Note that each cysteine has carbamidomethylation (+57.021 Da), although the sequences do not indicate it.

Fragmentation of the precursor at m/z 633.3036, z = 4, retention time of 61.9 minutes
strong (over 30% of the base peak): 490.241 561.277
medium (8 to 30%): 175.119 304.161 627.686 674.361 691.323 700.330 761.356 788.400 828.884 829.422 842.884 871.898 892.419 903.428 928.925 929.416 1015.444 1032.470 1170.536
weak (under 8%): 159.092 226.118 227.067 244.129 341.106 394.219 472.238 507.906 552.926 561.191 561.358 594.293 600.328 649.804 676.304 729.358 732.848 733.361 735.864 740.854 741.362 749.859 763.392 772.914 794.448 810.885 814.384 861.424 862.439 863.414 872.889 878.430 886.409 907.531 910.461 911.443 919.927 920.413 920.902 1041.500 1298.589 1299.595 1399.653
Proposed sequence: DKLDKYFMEQTVEDNLAWER
Posterior probability: 99%
Calculated mass: 2529.1846 Da | Precursor error: +0.3 ppm | Species: Mus musculus | Measured neutral mass: 2529.185 Da
Interpreted peaks: 159.092: imm. W, 175.119: y1+, 226.118: b2-H2O+, 244.129: b2+, 304.161: y2+, 472.238: b4+, 490.241: y3+, 561.277: y4+, 600.328: b5+, 649.804: b10++, 674.361: y5+, 691.323: b11-H2O++, 700.330: b11++, 740.854: b12-H2O++, 741.362: b12-H2O++ isotope, 749.859: b12++, 763.392: b6+, 788.400: y6+, 814.384: b13++, 871.898: b14++, 886.409: y7-NH3+, 903.428: y7+, 910.461: b7+, 919.927: b15-H2O++, 920.413: b15-NH3++, 928.925: b15++, 1015.444: y8-NH3+, 1032.470: y8+, 1041.500: b8+, 1170.536: b9+, 1298.589: b10+, 1299.595: b10+ isotope, 1399.653: b11+

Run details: The sample was prepared from Mus musculus. The study asks whether the muscle-specific E3 ubiquitin ligase MuRF1 is required for muscle wasting caused by pancreatic cancer. Wild-type and MuRF1 knockout mice received orthotopic KPC pancreatic tumor cells or saline (sham), and tibialis anterior muscles were collected over tumor progression. This dataset covers the ubiquitinome, measured on pooled muscle samples per group. Sample details: material: tibialis anterior muscle (pooled); extract: diGly (K-ε-GG) ubiquitin remnant peptide enrichment. The proteins were cleaved with trypsin. Acquisition details: instrument Orbitrap Fusion Lumos, fragmentation HCD.